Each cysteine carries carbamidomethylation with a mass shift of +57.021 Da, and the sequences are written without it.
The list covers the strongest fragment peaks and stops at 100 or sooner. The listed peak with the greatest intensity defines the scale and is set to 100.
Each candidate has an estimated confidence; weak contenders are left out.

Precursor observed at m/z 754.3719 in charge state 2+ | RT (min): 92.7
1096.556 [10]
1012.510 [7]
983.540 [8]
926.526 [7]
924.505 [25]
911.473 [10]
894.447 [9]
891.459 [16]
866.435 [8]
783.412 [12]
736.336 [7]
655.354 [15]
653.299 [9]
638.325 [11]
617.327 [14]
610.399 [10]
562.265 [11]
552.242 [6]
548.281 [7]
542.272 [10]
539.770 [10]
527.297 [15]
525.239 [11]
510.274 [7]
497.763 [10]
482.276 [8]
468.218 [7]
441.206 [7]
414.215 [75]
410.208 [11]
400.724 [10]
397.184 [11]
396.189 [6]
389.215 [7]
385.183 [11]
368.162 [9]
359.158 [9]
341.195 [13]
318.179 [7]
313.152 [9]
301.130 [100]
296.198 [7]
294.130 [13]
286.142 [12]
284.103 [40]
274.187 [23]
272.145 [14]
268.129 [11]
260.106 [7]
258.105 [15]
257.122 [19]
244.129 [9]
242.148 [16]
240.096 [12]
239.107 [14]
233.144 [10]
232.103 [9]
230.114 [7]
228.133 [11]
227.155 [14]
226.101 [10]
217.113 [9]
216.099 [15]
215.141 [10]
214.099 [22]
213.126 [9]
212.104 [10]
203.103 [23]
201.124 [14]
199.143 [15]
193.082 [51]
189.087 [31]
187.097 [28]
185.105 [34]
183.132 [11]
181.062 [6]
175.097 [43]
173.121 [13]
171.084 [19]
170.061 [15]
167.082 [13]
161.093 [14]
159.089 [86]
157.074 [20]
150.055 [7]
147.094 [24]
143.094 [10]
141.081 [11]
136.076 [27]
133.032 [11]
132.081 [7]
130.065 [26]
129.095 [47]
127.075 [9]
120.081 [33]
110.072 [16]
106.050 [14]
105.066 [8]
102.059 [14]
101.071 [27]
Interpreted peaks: y1 +S (106.050) | y2 +S (193.082) | y3 +T (294.130) | b2 +WN (301.130) | b3 +L (414.215) | b4 +L (527.297) | b5 +Q (655.354) | b6 +Q (783.412) | b7 +Q (911.473) | b8 +T (1012.510) | b2-NH3 (284.103) | b3-NH3 (397.184) | b4-NH3 (510.274) | b5-NH3 (638.325) | b7-NH3 (894.447) | b9-NH3 (1096.556) | internal QQQ (385.183) | imm(Q) (101.071) | imm(W) (159.089)
Proposed peptide: WNLLQQQTTTTSS [0.99]
Chemical formula: C64H102N18O24; Calculated mass: 1506.7314 Da; Precursor error: -1.5 ppm; Bonds covered: 10 of 12; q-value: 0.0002; Observed mass: 1506.729 Da; Cleavage: one end was not made by the enzyme

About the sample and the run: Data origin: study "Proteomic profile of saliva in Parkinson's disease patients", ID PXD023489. Material from Homo sapiens was analysed. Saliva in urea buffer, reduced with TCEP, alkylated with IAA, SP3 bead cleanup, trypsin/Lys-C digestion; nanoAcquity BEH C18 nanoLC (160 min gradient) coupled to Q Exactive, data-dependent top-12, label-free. Sample details: material: saliva. The protein sample was treated with trypsin for digestion. Spectrometer: Q Exactive.